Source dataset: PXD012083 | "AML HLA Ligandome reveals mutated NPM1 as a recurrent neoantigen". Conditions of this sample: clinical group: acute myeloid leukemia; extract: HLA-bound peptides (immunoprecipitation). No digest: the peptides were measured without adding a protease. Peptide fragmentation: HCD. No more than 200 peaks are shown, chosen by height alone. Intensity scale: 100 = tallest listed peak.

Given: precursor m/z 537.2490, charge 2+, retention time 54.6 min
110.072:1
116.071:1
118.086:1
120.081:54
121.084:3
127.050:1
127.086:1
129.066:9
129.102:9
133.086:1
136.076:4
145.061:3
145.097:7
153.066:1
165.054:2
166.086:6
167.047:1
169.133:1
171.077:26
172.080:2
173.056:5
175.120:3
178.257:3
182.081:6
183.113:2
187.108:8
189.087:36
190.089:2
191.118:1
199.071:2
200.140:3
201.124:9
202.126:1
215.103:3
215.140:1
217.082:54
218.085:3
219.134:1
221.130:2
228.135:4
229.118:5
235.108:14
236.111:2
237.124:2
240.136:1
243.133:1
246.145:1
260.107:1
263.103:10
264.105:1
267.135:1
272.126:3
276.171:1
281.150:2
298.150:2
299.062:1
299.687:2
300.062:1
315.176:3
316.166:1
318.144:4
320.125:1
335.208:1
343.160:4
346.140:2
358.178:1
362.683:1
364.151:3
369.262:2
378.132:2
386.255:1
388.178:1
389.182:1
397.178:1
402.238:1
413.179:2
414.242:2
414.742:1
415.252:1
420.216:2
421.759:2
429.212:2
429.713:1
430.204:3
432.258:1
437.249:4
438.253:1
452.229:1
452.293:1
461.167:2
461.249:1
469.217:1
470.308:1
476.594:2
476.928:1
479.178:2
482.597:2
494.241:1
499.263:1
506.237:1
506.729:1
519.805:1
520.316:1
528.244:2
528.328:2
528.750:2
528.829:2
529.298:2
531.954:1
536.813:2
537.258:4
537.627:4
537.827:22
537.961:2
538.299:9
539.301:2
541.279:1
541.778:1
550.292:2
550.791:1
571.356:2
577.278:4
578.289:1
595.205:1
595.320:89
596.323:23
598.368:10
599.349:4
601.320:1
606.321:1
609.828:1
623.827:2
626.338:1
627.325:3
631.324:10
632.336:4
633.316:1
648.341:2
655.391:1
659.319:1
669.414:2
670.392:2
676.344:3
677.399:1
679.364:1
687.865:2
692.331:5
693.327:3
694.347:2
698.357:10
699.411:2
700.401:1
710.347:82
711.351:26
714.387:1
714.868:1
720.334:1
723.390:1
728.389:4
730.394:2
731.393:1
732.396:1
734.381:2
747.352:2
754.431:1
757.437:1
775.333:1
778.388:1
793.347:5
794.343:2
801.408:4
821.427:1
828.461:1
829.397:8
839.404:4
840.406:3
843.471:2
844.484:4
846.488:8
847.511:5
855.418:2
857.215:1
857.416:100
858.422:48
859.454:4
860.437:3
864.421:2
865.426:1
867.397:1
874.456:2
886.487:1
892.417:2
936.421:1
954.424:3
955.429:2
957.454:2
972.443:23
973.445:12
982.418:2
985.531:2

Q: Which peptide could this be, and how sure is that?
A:
1) TDFDGTRVY 99%

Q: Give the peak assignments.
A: y1+ (182.08) | y2+ (281.15) | y3+ (437.25) | y5+ (595.32) | y6+ (710.35) | y7+ (857.42) | y7++ (429.21) | y8+ (972.44) | b2+ (217.08) | b3+ (364.15) | b4+ (479.18) | b7+ (793.35) | b7++ (397.18) | b8+ (892.42) | y5-NH3+ (578.29) | y6-H2O+ (692.33) | y7-H2O+ (839.40) | y8-H2O+ (954.42) | b2-H2O+ (199.07) | b3-H2O+ (346.14) | b4-H2O+ (461.17) | b7-H2O+ (775.33) | a2+ (189.09) | a8+ (864.42) | precursor-H2O++ (528.24) | internal DG-CO (145.06) | internal DG (173.06) | internal DF-CO (235.11) | internal DF (263.10) | internal GTR (315.18) | internal FDG (320.13) | internal DFD (378.13) | internal DGTR (430.20) | imm. F (120.08) | imm. Y (136.08) | imm. F M+1 (121.08) | a2+ M+1 (190.09) | b2+ M+1 (218.09) | internal DF-CO M+1 (236.11) | internal DF M+1 (264.11) | y7++ M+1 (429.71) | y3+ M+1 (438.25) | precursor-H2O++ M+1 (528.75) | y5+ M+1 (596.32) | y6+ M+1 (711.35) | b7+ M+1 (794.34) | y7-H2O+ M+1 (840.41) | y7+ M+1 (858.42) | a8+ M+1 (865.43) | y8-H2O+ M+1 (955.43) | y8+ M+1 (973.45)

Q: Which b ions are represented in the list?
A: b2, b3, b4, b7 and b8.